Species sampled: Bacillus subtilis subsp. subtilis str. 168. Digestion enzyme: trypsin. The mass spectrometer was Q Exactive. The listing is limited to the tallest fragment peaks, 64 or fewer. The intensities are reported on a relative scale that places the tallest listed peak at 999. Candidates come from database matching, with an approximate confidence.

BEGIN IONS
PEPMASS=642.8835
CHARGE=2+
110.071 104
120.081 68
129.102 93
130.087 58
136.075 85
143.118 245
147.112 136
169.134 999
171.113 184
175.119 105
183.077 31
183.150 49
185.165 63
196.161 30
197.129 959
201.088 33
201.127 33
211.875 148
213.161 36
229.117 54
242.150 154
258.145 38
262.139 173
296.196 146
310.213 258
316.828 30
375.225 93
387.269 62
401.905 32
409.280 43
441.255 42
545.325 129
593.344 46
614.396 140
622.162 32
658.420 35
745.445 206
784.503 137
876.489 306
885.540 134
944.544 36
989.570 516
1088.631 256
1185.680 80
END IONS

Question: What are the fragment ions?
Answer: 129.102 y1-H2O, 130.087 y1-NH3, 143.118 internal IG-CO, 147.112 y1, 169.134 a2, 171.113 internal IG, 185.165 internal VL-CO, 197.129 b2, 213.161 internal VL, 229.117 internal ID, 258.145 internal SIG, 262.139 y2, 296.196 b3, 310.213 internal PVL, 375.225 y3, 409.280 b4, 441.255 internal PVLM, 545.325 y5, 593.344 y11(2+), 658.420 y6, 745.445 y7, 876.489 y8, 989.570 y9, 1088.631 y10, 1185.680 y11

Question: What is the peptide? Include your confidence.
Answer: VPVLMSIGLIDK (99%)